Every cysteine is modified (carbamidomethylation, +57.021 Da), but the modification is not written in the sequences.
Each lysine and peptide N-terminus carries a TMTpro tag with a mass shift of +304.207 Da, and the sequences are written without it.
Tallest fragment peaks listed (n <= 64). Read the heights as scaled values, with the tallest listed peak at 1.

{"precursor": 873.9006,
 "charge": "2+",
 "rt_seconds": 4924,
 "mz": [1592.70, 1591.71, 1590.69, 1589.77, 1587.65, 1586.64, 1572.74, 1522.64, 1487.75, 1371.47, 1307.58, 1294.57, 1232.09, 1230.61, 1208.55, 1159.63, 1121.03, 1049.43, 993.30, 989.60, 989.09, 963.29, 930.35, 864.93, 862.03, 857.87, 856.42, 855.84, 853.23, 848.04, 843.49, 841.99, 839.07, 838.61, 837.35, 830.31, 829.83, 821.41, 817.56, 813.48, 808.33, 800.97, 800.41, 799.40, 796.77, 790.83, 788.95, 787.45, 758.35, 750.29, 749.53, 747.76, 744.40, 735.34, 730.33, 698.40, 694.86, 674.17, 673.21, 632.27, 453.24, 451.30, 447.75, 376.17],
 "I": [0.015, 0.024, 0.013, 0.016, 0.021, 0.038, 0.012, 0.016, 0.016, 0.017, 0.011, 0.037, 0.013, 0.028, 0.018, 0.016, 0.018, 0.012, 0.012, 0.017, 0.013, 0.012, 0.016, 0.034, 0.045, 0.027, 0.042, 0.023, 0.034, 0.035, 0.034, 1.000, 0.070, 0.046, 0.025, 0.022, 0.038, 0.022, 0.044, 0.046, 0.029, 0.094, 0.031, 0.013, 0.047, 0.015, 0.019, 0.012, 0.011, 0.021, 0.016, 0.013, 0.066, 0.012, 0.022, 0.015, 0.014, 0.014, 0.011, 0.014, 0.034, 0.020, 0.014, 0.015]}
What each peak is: 453.24 (y3) | 1294.57 (b8) | 864.93 (parent-H2O²⁺)
Putative peptide: AYYGM(ox)SWDFMR
Confidence: 0.90
Modifications: oxidation on M5
Molecular formula: C74[13C]7H112N16[15N]2O21S2
Precursor mass error: +0.0 ppm
Share of listed intensity explained: 4%
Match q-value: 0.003
Protein: Oligopeptide ABC transporter, periplasmic oligopeptide-binding protein OppA (KY5_5630, A0A291QGG7)
Taxon: Streptomyces formicae
Stretches of unproven order: A1-D8, F9-R11

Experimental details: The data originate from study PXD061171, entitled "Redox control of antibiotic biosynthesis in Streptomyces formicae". Taxon: Streptomyces formicae. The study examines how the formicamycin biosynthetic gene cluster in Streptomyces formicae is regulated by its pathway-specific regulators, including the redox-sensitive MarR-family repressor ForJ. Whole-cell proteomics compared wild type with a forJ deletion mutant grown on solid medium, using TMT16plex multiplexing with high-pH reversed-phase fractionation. Recorded for this sample: material: whole-cell biomass; medium: SFM agar; time: 5 days growth. Digestion: trypsin. How were the spectra acquired? On Orbitrap Eclipse, using CID. The fragment scans are low resolution (about ±0.5 m/z).